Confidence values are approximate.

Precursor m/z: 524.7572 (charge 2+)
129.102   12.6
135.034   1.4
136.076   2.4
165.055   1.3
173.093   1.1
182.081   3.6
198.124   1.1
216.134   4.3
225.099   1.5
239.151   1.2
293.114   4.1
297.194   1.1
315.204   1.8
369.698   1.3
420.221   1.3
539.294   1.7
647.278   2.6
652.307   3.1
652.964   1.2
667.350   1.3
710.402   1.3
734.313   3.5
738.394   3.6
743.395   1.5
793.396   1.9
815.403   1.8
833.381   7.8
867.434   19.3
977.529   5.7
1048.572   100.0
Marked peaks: 136.08 Y immonium, 182.08 y1+, 198.12 b2-H2O+, 216.13 b2+, 293.11 y2-H2O+, 297.19 b3-H2O+, 315.20 b3+, 369.70 b7++, 539.29 b5+, 647.28 y5+, 667.35 b6+, 734.31 y6+, 738.39 b7+, 833.38 y7+, 867.43 b8+
Likeliest peptide: SKVSHQAEY, 0.99
Mods: none; Calculated mass: 1047.4985 Da; Error: +1.3 ppm; Backbone bonds with an ion: 7 of 8; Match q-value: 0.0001; Organism: Homo sapiens; Observed mass: 1047.500 Da; Order taken from the database: S1-K2

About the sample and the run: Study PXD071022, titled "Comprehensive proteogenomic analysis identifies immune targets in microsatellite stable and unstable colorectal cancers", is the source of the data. The material is from Homo sapiens. Undigested sample; no protease applied. The instrument was Orbitrap Ascend.